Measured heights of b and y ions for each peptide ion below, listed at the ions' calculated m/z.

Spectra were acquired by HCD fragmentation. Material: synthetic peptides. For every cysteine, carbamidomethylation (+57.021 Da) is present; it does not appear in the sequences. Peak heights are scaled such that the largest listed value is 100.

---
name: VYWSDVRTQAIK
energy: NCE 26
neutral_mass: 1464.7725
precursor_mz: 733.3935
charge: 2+
moz: [147.113,260.197,263.139,331.234,408.259,449.218,459.293,509.288,536.250,560.340,568.280,602.328,603.799,651.277,660.341,683.859,716.441,815.510,906.447,930.537,1007.495,1017.569,1135.553,1203.648,1206.590,1319.674,1366.711]
intensity: [31,16,28,8,5,8,1,4,3,5,7,100,25,9,5,51,9,30,5,12,3,37,8,41,35,30,1]
label: ["y1","y2","b2","y3","y7^2","b3","y4","y9^2","b4","y5","b9^2","y10^2","b10^2","b5","b11^2","y11^2","y6","y7","b7","y8","b8","y9","b9","y10","b10","b11","y11"]

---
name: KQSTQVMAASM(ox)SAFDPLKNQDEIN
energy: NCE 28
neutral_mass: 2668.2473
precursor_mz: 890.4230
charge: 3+
moz: [133.061,246.145,344.193,402.208,437.726,473.245,516.761,535.777,573.299,633.794,669.313,672.367,800.361,803.408,819.377,860.411,874.445,905.429,945.482,1026.498,1032.514,1070.548,1090.527,1148.041,1179.550,1185.575,1212.562,1332.643]
intensity: [100,48,6,9,15,9,6,18,15,15,12,42,12,52,9,15,45,12,61,18,27,36,12,27,15,12,85,12]
label: ["y1","y2","b3","b7^2","b8^2","b9^2","b10^2","y9^2","b5","b12^2","b13^2","b6","b15^2","b7","y14^2","y7","b8","b17^2","b9","b19^2","b10","y9","b20^2","b21^2","b11","y10","b22^2","y11"]

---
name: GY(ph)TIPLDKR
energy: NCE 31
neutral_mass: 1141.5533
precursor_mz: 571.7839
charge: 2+
moz: [175.119,301.058,303.214,314.692,402.106,418.241,421.758,515.190,531.325,543.273,628.378,741.462,842.509]
intensity: [5,18,27,6,54,3,2,3,3,1,100,7,8]
label: ["y1","b2","y2","y5^2","b3","y3","y7^2","b4","y4","y8^2","y5","y6","y7"]